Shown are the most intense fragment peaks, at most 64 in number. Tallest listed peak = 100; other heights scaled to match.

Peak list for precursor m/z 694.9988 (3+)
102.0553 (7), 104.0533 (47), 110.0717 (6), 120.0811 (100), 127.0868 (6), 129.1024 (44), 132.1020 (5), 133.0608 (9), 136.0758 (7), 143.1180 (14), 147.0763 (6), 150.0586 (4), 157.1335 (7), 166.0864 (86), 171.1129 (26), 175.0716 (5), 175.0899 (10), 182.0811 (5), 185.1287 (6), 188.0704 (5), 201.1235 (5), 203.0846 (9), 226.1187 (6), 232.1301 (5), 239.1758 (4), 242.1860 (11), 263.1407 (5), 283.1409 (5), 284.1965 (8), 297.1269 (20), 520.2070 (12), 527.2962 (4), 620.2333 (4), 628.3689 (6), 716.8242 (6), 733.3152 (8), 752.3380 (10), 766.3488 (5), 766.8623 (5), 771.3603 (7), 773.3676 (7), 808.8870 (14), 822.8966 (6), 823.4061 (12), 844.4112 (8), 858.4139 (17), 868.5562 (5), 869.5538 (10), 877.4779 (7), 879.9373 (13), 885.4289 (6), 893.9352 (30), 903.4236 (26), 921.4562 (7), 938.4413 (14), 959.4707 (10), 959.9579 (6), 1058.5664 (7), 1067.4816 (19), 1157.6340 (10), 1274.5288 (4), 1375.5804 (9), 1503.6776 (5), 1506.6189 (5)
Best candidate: VAIKTDC[+57.0215]DIEDDRLAAMF
ID confidence: high
Alternatives: none
Modifications: carbamidomethylation on C7; Theoretical neutral mass: 2081.9762 Da; Precursor mass error: -0.8 ppm; Intensity explained: 61%; Bonds covered: 12 of 17; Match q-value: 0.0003; Organism: Homo sapiens; Precursor neutral mass: 2081.975 Da
Annotation:
120.0811 → immonium F
166.0864 → y1
104.0533 → immonium M
893.9352 → b16++
903.4236 → b8
171.1129 → b2
297.1269 → y2
1067.4816 → y9
858.4139 → b15++
938.4413 → y8
143.1180 → a2
823.4061 → y7
242.1860 → int(IK)
175.0899 → int(AM-CO)
203.0846 → int(AM)
284.1965 → b3
771.3603 → b7-NH3
102.0553 → immonium E
157.1335 → int(AI-CO)
185.1287 → int(AI)
628.3689 → b6
822.8966 → b14++
766.3488 → b13++

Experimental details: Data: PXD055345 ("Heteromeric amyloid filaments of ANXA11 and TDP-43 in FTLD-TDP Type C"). The origin of the sample is Homo sapiens. Experimental condition: material: prefrontal cortex, sarkosyl-insoluble filament extract; clinical group: FTLD-TDP type C; extract: sarkosyl-insoluble, chymotrypsin digest; fraction: 3. Proteins were cut into peptides with chymotrypsin. Setup: Q Exactive Plus, HCD.